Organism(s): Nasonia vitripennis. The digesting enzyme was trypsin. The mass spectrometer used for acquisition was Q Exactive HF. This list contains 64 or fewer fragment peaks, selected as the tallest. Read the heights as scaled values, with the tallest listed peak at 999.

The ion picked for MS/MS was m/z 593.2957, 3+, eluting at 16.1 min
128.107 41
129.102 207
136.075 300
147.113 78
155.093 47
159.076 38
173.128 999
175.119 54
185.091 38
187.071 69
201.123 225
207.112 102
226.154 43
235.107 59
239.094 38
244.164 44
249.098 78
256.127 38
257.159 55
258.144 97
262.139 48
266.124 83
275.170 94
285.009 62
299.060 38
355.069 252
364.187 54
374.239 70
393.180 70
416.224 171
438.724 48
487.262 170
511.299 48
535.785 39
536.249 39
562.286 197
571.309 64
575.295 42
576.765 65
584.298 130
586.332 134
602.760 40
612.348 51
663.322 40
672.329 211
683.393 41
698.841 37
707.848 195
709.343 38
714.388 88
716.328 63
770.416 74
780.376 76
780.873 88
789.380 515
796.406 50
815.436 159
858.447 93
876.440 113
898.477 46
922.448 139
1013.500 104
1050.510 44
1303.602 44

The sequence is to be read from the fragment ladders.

The precursor ion (m/z 593.2957, charge 3+) has a neutral mass of 1776.865 Da.

y series, reading in from the C-terminus, initial value water plus a proton (19.018):
y1 147.113: +128.095 = K
y2 275.170: +128.057 = Q
y3 374.239: +99.069 = V
y4 511.299: +137.060 = H
y5 612.348: +101.049 = T
y6 683.393: +71.045 = A
y7 770.416: +87.023 = S
y8 898.477: +128.061 = Q
y9 1013.500: +115.023 = D
From: last y ion; to: whole peptide (MH+); difference: 764.37 = an unread stretch

In the b series, reading runs from the N-terminus and begins at a proton (1.007):
b2 201.123: +200.116 = a gap that fits L/I + S, or T + V (order open)
b3 364.187: +163.064 = Y

Joining the ladders at b 364.187 and y 1013.500: 401.19 = an unread stretch

That gives {200.116}Y{401.19}DQSATHVQK; these steps do not settle the rest.

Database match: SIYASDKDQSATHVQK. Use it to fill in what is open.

SI weighs 200.116, for the gap of 200.116.
ASDK weighs 401.191, for the gap of 401.19.
Peptide mass: 1776.864 Da (calculated).

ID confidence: 0.99
Assigned peaks:
147.113	y1
275.170	y2
374.239	y3
511.299	y4
612.348	y5
683.393	y6
770.416	y7
898.477	y8
1013.500	y9
571.309	y10++
672.329	y12++
707.848	y13++
789.380	y14++
201.123	b2
364.187	b3
129.102	y1-H2O
257.159	y2-H2O
258.144	y2-NH3
663.322	y12-H2O++
698.841	y13-H2O++
780.376	y14-H2O++
780.873	y14-NH3++
173.128	a2
159.076	int(AS)
207.112	int(YA-CO)
235.107	int(YA)
136.075	imm. Y